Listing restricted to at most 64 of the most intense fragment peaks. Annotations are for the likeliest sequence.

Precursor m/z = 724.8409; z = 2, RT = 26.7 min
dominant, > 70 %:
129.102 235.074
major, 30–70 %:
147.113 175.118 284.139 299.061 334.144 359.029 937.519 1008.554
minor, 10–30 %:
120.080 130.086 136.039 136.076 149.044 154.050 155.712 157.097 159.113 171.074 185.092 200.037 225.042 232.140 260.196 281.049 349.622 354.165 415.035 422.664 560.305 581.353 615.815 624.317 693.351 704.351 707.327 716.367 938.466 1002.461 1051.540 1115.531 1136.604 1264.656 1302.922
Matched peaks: y1-18 129.102; y1-17 130.086; y1 147.113; b2-64 171.074; b2 235.074; y2 260.196; b3 334.144; y8 1002.461; y9-64 1051.540; y9 1115.531
Proposed peptide: SM[Oxidation]VIDM[Oxidation]EDHVLK (fairly high, 90%)
Modifications: oxidation on M2 and oxidation on M6; Intensity explained: 33%; Backbone bonds with an ion: 5 of 11; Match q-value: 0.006; Observed mass: 1447.667 Da

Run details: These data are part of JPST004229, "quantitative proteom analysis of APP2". Derived from Arabidopsis thaliana. The study examines how Rubisco large subunit (RbcL) in Arabidopsis is processed at its N-terminus by chloroplast aminopeptidases (MetAP1C, AMPP2) and the acetyltransferase GNAT7. It asks how disrupting this pathway affects Rubisco assembly, stimulation and stability. This dataset is a quantitative proteome analysis related to AMPP2. Protease for the digest: trypsin. Instrument: Orbitrap Exploris 480; fragmentation: HCD.